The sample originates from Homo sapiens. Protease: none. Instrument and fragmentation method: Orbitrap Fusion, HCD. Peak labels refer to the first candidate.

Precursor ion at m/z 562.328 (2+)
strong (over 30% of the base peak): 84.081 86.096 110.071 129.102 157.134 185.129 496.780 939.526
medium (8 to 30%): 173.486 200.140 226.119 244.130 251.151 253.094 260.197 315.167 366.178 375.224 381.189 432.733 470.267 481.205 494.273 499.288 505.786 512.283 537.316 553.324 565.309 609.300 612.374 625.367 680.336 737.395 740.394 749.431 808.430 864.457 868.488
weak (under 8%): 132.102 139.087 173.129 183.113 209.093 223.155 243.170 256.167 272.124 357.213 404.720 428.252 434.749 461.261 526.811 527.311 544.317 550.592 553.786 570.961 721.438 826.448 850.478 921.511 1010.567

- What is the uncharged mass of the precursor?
  1122.641 Da, from (m/z − 1.00728) × 2.

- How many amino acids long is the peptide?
  A total of 10 residues.

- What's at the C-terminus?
  Leucine or isoleucine, symbol L/I.

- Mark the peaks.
  y(1) (132.102) | y(2) (260.197) | y(3) (375.224) | y(4) (512.283) | y(5) (625.367) | y(6) (740.394) | y(7) (868.488) | y(7)²⁺ (434.749) | y(8) (939.526) | y(8)²⁺ (470.267) | y(9)²⁺ (526.811) | b(2) (185.129) | b(3) (256.167) | b(5) (499.288) | b(6) (612.374) | b(7) (749.431) | b(8) (864.457) | b(8)²⁺ (432.733) | b(9)²⁺ (496.780) | y(2)-NH3 (243.170) | y(3)-H2O (357.213) | y(4)-H2O (494.273) | y(7)-H2O (850.478) | y(8)-H2O (921.511) | y(8)-H2O²⁺ (461.261) | a(2) (157.134) | a(7) (721.438) | p-H2O²⁺ (553.324) | int. AK (200.140) | int. LH-CO (223.155) | int. KD (244.130) | int. LH (251.151) | int. HD (253.094) | int. AKD (315.167) | int. DLH (366.178) | int. HDK (381.189) | int. LAKD (428.252) | int. DLHD (481.205) | Imm-K-NH3 (84.081) | Imm-L/I (86.096) | Imm-H (110.071) | y(9)²⁺ iso1 (527.311)

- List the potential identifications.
  ALAKDLHDKL, near certain

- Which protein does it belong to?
  Tetratricopeptide repeat protein 28 (TTC28, Q96AY4), residues 662 to 671.

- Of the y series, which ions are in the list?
  y1, y2, y3, y4, y5, y6, y7, y8 and y9.